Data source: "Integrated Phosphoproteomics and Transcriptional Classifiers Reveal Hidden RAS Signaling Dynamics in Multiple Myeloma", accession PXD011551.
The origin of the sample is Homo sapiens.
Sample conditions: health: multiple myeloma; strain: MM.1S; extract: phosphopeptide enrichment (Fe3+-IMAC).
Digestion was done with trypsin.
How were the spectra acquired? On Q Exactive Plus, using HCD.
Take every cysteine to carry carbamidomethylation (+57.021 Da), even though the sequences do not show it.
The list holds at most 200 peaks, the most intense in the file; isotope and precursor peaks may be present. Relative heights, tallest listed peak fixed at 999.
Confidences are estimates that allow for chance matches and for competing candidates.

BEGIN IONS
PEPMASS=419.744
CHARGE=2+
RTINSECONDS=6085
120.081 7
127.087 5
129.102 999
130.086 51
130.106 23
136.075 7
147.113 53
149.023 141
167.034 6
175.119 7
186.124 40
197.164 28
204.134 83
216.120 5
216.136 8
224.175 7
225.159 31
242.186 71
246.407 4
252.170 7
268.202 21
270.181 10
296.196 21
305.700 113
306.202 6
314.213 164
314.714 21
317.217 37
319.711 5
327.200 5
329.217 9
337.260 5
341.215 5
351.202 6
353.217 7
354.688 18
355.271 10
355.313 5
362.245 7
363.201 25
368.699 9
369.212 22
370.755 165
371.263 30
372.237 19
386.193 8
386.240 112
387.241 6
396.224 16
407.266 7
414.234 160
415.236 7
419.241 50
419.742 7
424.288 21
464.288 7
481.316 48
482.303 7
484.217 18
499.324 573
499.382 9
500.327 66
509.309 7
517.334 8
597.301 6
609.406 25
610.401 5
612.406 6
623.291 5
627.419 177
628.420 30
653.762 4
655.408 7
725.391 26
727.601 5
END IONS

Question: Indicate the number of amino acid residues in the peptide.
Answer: It has 7 residues.

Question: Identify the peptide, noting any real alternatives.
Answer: LKIS[Phospho]LGK
Confidence: 0.95

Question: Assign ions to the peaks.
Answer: 129.102: y1-H2O; 130.086: y1-NH3; 130.106: y1-H2O isotope; 147.113: y1; 186.124: y2-H2O; 204.134: y2; 224.175: b2-H2O; 225.159: b2-NH3; 242.186: b2; 314.213: y6-H3PO4++; 314.714: y6-H3PO4++ isotope; 317.217: y3; 337.260: b3-H2O; 354.688: y6-NH3++; 355.271: b3; 363.201: y6++; 370.755: precursor-H3PO4++; 386.240: y4-H3PO4; 387.241: y4-H3PO4 isotope; 419.742: precursor++; 424.288: b4-H3PO4; 484.217: y4; 499.324: y5-H3PO4; 500.327: y5-H3PO4 isotope; 597.301: y5; 627.419: y6-H3PO4; 628.420: y6-H3PO4 isotope; 725.391: y6

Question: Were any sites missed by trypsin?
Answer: 1 missed, following K2.

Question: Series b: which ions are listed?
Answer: b2 and b3.

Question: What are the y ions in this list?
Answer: y1, y2, y3, y4, y5 and y6.